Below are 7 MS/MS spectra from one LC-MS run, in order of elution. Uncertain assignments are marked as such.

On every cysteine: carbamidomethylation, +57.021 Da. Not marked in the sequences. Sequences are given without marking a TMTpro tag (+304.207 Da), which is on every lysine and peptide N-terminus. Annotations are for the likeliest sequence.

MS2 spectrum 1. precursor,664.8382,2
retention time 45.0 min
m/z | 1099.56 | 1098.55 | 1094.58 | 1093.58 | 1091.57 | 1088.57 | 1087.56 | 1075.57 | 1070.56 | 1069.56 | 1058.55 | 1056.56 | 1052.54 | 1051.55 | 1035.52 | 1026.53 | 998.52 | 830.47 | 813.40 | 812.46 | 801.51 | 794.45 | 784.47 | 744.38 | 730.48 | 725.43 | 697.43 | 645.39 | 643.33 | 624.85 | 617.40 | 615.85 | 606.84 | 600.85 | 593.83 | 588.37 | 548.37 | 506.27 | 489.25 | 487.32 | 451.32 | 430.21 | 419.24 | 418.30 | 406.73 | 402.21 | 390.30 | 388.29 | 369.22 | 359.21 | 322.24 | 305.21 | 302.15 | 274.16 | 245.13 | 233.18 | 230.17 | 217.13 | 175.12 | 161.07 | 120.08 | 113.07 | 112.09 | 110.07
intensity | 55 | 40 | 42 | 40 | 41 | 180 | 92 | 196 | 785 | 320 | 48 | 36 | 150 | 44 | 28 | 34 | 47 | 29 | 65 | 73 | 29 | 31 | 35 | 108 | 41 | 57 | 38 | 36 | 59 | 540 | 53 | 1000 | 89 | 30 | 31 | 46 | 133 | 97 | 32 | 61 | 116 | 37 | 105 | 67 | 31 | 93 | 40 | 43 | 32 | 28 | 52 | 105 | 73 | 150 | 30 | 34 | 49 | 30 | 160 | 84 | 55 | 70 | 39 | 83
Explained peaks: 175.12 (y1); 419.24 (y3); 506.27 (y4); 643.33 (y5); 744.38 (y6); 418.30 (b1); 402.21 (y3-NH3); 489.25 (y4-NH3); 245.13 (y4-NH3 2+); 813.40 (y7-H3PO4); 487.32 (b2-H3PO4); 588.37 (b3-H3PO4); 725.43 (b4-H3PO4); 812.46 (b5-H3PO4); 406.73 (b5-H3PO4 2+); 390.30 (a1); 615.85 (p-H3PO4 2+); 110.07 (H immonium); 112.09 (R-NH3 immonium); 120.08 (F immonium); 305.21 (intact tag)
Peptide: LS[+79.9663]THSPFR
Probability correct: 98%
Bonds covered: 6 of 7
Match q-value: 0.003
Residues whose order the peaks leave open: P6-F7

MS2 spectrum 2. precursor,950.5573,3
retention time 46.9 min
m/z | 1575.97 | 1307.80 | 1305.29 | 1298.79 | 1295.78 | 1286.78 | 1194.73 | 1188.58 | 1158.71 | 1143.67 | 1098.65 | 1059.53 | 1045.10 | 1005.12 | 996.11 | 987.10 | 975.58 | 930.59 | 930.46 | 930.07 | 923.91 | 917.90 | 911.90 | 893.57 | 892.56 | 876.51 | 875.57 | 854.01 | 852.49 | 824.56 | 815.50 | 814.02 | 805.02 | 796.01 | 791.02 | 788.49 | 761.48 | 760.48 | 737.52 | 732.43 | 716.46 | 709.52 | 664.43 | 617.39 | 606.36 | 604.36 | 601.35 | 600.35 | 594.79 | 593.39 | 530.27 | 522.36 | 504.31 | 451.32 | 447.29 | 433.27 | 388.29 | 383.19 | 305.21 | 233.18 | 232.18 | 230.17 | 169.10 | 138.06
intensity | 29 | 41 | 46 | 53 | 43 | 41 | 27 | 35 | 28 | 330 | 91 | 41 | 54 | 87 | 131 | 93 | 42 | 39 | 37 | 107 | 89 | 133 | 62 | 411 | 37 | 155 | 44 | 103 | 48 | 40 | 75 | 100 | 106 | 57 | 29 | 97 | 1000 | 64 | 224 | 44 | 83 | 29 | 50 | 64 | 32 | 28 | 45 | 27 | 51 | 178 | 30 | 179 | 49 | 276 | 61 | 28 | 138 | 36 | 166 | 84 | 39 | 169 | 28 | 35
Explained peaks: 451.32 (y1); 522.36 (y2); 593.39 (y3); 664.43 (y4); 761.48 (y5); 876.51 (y6); 975.58 (y7); 1143.67 (y9); 1575.97 (y10); 788.49 (y10 2+); 930.07 (y13 2+); 737.52 (b1); 824.56 (b2); 854.01 (b7 2+); 1045.10 (b11 2+); 893.57 (b3-H3PO4); 447.29 (b3-H3PO4 2+); 805.02 (b7-H3PO4 2+); 996.11 (b11-H3PO4 2+); 709.52 (a1); 917.90 (p-H3PO4 3+); 169.10 (int PA); 383.19 (int PAVD); 716.46 (int PSVK); 305.21 (intact tag)
Peptide: KSS[+79.9663]PSVKPAVDPAAAK
Probability correct: 98%
Bonds covered: 12 of 15
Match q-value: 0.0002
Residues whose order the peaks leave open: P4-V6, P8-A9

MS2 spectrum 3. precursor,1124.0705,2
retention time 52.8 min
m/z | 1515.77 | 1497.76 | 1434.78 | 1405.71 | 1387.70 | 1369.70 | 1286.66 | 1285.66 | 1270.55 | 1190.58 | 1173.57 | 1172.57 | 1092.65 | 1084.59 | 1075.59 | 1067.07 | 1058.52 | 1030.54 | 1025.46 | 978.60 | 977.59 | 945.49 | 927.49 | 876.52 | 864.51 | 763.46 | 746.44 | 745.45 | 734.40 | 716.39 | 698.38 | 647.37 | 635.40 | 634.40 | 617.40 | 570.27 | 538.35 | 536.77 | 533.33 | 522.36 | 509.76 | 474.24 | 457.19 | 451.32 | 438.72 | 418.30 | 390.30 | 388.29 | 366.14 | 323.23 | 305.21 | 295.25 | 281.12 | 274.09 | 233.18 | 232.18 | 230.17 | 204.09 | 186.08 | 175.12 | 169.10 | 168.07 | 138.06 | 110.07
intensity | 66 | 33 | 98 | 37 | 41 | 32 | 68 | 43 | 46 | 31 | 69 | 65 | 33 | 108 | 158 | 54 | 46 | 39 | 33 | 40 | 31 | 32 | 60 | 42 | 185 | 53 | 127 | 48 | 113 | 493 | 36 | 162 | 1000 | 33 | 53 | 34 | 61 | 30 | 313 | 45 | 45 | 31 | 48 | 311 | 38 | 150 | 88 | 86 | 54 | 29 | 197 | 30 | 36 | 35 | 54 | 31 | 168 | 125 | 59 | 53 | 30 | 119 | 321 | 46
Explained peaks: 451.32 (y1); 538.35 (y2); 635.40 (y3); 763.46 (y4); 864.51 (y5); 977.59 (y6); 418.30 (b1); 533.33 (b2); 647.37 (b3); 1025.46 (b6); 1270.55 (b8); 617.40 (y3-H2O); 745.45 (y4-H2O); 746.44 (y4-NH3); 716.39 (b4-H3PO4); 927.49 (b6-H3PO4); 1058.52 (b7-H3PO4); 1172.57 (b8-H3PO4); 1285.66 (b9-H3PO4); 390.30 (a1); 457.19 (int PNMN); 570.27 (int PNMNI); 305.21 (intact tag); 1173.57 (b8-H3PO4 iso1); 1286.66 (b9-H3PO4 iso1)
Peptide: LDNS[+79.9663]PNMNITQPSK
Probability correct: 99%
Bonds covered: 10 of 13
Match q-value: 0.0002
Residues whose order the peaks leave open: S4-N6, M7-N8

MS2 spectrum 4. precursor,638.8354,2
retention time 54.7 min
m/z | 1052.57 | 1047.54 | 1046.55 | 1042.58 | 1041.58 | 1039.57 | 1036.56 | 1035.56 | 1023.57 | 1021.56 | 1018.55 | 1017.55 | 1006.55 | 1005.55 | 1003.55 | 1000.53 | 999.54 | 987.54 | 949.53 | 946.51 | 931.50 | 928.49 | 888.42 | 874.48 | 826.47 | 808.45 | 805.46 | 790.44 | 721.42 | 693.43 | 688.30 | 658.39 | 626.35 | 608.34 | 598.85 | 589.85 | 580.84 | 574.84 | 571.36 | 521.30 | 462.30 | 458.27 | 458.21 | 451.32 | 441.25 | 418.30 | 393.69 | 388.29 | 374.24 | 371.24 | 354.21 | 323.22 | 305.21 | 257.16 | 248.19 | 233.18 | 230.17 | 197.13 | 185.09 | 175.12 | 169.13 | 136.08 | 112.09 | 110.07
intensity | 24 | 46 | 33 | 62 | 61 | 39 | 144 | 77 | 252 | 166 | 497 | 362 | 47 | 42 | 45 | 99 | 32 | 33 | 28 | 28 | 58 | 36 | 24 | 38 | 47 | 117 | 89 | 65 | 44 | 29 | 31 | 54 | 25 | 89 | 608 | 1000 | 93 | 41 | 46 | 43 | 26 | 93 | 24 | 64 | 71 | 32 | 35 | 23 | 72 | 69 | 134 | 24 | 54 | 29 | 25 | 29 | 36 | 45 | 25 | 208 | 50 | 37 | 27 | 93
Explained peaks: 175.12 (y1); 371.24 (y3); 458.27 (y4); 571.36 (y5); 658.39 (y6); 805.46 (y7); 257.16 (y2-NH3); 354.21 (y3-NH3); 441.25 (y4-NH3); 521.30 (b2-H3PO4); 608.34 (b3-H3PO4); 688.30 (b3-H2O); 721.42 (b4-H3PO4); 808.45 (b5-H3PO4); 888.42 (b5-H2O); 589.85 (p-H3PO4 2+); 112.09 (R-NH3 immonium); 305.21 (intact tag)
Peptide: S[+79.9663]FSISPVR
Probability correct: 99%
Bonds covered: 6 of 7
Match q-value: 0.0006
Residues whose order the peaks leave open: P6-V7

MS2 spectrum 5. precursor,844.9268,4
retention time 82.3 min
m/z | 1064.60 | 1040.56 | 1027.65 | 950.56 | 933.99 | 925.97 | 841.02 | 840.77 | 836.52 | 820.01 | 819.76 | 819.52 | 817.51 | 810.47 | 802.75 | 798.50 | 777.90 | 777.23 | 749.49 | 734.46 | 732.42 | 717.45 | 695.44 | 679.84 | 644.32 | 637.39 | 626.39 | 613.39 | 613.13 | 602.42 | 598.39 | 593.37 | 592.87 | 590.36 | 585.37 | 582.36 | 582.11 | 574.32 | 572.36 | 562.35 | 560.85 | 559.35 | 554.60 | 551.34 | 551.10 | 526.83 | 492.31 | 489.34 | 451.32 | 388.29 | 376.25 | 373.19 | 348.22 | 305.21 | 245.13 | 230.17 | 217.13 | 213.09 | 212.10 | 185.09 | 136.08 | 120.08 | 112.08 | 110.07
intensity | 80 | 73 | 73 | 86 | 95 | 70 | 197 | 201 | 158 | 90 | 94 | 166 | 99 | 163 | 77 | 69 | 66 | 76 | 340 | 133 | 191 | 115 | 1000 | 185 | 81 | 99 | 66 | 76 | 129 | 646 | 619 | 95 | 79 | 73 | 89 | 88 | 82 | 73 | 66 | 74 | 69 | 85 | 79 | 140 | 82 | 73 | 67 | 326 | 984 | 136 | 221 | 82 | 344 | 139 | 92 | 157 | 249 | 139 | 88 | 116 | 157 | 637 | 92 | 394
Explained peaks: 451.32 (y1); 598.39 (y2); 695.44 (y3); 348.22 (y3 2+); 810.47 (y4); 1040.56 (y6); 376.25 (b1); 489.34 (b2); 602.42 (b3); 749.49 (b4); 836.52 (b5); 950.56 (b6); 1064.60 (b7); 933.99 (b14-H3PO4 2+); 185.09 (int PD-CO); 213.09 (int PD); 217.13 (int PF-CO); 245.13 (int PF); 373.19 (int PFQ); 110.07 (H immonium); 120.08 (F immonium); 305.21 (intact tag)
Peptide: ALLFSNNT[+79.9663]QELHPDPFQTEDPFK
Probability correct: 98%
Bonds covered: 12 of 22
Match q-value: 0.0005
Residues whose order the peaks leave open: T8-Q17, T18-E19

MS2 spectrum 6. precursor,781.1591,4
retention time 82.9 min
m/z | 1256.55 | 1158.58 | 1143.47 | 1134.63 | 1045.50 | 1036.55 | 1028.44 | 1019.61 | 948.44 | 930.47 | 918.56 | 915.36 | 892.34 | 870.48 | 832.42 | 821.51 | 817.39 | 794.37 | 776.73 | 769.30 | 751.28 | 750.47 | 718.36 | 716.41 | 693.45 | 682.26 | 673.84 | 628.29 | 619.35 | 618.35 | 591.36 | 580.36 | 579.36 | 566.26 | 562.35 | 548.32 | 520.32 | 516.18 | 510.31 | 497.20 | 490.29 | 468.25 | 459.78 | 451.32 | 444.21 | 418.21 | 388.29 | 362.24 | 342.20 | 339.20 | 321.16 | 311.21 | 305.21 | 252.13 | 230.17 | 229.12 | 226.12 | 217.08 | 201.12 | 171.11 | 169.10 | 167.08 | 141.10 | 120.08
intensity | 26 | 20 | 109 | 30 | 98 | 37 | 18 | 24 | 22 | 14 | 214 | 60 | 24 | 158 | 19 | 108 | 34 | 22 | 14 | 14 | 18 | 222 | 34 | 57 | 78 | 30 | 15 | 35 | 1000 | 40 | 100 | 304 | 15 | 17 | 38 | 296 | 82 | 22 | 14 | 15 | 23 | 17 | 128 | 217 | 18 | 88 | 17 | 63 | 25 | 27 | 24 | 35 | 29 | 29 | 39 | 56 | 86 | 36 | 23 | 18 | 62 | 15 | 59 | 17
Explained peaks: 451.32 (y1); 580.36 (y2); 693.45 (y3); 750.47 (y4); 821.51 (y5); 918.56 (y6); 459.78 (y6 2+); 1019.61 (y7); 510.31 (y7 2+); 1134.63 (y8); 362.24 (b1); 548.32 (b2); 619.35 (b3); 716.41 (b4); 870.48 (b6); 562.35 (y2-H2O); 1036.55 (b8-H3PO4); 520.32 (a2); 591.36 (a3); 141.10 (int AP-CO); 169.10 (int AP); 171.11 (int GL); 201.12 (int LD-CO); 217.08 (int DT); 226.12 (int PAG); 229.12 (int LD); 252.13 (int PPG); 339.20 (int PAGL); 342.20 (int LDL); 468.25 (int PAGLE); 516.18 (int PPGPS[+79.9663]); 305.21 (intact tag)
Peptide: GWAPPGPS[+79.9663]PSSGALDLLDTPAGLEK
Probability correct: 70%
Could also be: GWAPPGPSPSS[+79.9663]GALDLLDTPAGLEK, probability 15%; GWAPPGPSPS[+79.9663]SGALDLLDTPAGLEK, probability 10%
Too few site-determining ions to place the modification firmly.

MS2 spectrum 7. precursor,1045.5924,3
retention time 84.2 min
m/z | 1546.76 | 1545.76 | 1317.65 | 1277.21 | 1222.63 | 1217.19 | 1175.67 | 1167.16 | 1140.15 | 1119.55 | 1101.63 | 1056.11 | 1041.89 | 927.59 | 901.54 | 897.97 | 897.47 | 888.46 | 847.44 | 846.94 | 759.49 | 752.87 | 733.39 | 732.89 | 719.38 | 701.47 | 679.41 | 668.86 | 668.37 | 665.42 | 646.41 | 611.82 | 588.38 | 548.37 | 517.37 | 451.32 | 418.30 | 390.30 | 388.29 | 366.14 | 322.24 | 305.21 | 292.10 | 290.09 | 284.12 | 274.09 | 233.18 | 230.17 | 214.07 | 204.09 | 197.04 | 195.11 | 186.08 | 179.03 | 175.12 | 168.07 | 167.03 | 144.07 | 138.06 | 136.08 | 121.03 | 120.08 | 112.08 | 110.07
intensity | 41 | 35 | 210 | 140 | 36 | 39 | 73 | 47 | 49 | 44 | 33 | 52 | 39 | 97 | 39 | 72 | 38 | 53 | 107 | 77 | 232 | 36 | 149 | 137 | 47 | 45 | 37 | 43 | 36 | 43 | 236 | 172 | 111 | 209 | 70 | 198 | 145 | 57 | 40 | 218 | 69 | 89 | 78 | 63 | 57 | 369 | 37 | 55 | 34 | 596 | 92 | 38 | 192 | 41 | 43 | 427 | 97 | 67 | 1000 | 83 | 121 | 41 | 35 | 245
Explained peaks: 451.32 (y1); 548.37 (y2); 418.30 (b1); 517.37 (b2); 646.41 (b3); 759.49 (b4); 927.59 (b6); 390.30 (a1); 120.08 (F immonium); 305.21 (intact tag)
Peptide: IVELPAPADFLSLS[+79.9663]SETKPK
Probability correct: 25%
Could also be: IVELPAPADFLSLSS[+79.9663]ETKPK, probability 25%; IVELPAPADFLS[+79.9663]LSSETKPK, probability 25%; IVELPAPADFLSLSSET[+79.9663]KPK, probability 15%
Too few site-determining ions to place the modification firmly.

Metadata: The sample material stems from Homo sapiens. The study asks how 3D spheroid culture, which mimics malignant peritoneal effusion, changes the proteome and phosphoproteome of high grade endometrial carcinoma cells, and whether the kinase MAPK14 (p38a) is needed for these changes. Wild type and MAPK14 knockout HEC-50B cells were grown as 2D monolayers or 3D spheroids for 12 days in biological triplicate, then TMTpro 16plex labelled and pooled. These runs are the phosphopeptide-enriched fractions of the pooled plex. CSK lysis, reduction/alkylation, LysC/trypsin digestion, TMTpro 16plex labelling, pooling, high pH reversed-phase fractionation, Fe-NTA phosphopeptide enrichment; nanoLC on Aurora C18, 100 min gradient, Orbitrap Exploris 480 turboTMTpro, HCD. Sample conditions: strain: HEC-50B; material: cells; time: 12 days culture; extract: phosphopeptides (Fe-NTA enrichment); mixed conditions: wild type and MAPK14 knockout, 2D monolayer and 3D spheroid; fraction: 3. Protease: trypsin. Instrument: Orbitrap Exploris 480 (fragmentation by HCD).